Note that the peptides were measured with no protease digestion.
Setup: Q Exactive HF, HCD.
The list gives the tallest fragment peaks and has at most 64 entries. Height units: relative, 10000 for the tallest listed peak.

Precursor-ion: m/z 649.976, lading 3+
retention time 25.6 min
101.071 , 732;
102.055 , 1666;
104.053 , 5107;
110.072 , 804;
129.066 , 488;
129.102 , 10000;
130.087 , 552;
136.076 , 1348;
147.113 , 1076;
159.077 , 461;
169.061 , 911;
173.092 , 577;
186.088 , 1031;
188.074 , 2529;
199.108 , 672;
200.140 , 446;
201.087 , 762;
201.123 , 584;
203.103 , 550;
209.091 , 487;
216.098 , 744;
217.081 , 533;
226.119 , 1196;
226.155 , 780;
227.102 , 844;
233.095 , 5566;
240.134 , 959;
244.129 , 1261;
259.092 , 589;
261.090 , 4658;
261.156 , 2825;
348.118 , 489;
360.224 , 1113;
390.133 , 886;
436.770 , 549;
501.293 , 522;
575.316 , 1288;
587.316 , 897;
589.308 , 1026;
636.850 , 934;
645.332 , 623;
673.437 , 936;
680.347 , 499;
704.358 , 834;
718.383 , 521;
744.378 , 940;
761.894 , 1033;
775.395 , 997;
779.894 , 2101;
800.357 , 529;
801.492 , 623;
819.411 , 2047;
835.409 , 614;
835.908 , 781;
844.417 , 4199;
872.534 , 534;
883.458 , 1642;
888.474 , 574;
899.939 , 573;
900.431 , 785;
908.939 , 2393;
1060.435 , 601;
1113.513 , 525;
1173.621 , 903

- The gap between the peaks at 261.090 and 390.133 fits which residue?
  For a gap of 129.043, the match is glutamate (E), with residue mass 129.043.

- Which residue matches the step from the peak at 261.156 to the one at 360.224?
  gap=99.068; residue=valine (V); residue mass=99.068

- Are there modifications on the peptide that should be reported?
  No.

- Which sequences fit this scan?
  * MEEAQERADIAESQVNK (prob. 99%)

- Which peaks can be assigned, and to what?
  101.071 Imm-Q, 102.055 Imm-E, 104.053 Imm-M, 129.102 y(1)-H2O, 130.087 y(1)-NH3, 147.113 y(1), 173.092 internal EA-CO, 201.087 internal EA, 216.098 internal SQ, 217.081 internal ES, 233.095 a(2), 244.129 y(2)-NH3, 259.092 internal EE, 261.090 b(2), 261.156 y(2), 360.224 y(3), 390.133 b(3), 575.316 y(5), 680.347 y(12)++, 704.358 y(6), 744.378 y(13)++, 775.395 y(7), 779.894 y(14)++, 835.409 y(15)-H2O++, 835.908 y(15)-NH3++, 844.417 y(15)++, 888.474 y(8), 899.939 y(16)-H2O++, 900.431 y(16)-NH3++, 908.939 y(16)++, 1060.435 b(9)

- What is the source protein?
  Fast skeletal muscle myosin heavy chain isoform 2 (G0YU49), residues 1906 to 1922 (shared; other genes: 3).

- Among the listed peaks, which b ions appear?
  b2, b3 and b9.

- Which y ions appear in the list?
  y1, y2, y3, y5, y6, y7, y8, y12, y13, y14, y15 and y16.